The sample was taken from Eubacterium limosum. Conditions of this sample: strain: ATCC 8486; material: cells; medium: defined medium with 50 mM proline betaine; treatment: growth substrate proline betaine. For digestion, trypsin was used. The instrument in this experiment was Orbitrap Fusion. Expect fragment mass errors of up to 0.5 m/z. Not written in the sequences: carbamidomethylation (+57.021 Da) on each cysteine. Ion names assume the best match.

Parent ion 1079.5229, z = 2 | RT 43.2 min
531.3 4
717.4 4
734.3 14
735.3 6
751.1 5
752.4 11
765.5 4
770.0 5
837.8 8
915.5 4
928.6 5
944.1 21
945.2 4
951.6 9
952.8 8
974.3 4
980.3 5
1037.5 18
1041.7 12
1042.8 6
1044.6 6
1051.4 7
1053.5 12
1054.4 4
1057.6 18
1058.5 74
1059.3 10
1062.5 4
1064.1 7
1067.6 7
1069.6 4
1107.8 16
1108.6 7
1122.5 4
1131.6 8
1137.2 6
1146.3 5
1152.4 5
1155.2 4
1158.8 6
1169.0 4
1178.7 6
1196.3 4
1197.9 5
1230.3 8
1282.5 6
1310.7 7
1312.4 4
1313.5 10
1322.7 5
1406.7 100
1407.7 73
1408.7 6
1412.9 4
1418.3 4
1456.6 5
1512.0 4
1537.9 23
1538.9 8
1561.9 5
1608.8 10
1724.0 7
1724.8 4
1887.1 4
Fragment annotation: 837.8 is y7 | 1310.7 is y12 | 770.0 is y14^2 +MP | 1724.0 is y16 +NA | 1887.1 is y17 +Y | 944.1 is y17^2 | 1107.8 is b11 | 531.3 is b5-H2O | 734.3 is b7-NH3 | 951.6 is a9 | 1178.7 is a12 | 735.3 is b7-NH3 13C | 1724.8 is y16 13C
Leading candidate: ASIYNAMPMAGVDALIDFMK
P(correct): 90%
Elemental formula: C96H152N22O28S3; Monoisotopic mass: 2157.0309 Da; Mass error: +0.2 ppm; Source protein: Phosphoserine aminotransferase (serC, A0A6N3FGY9); Location: 336-355; Precursor neutral mass: 2157.031 Da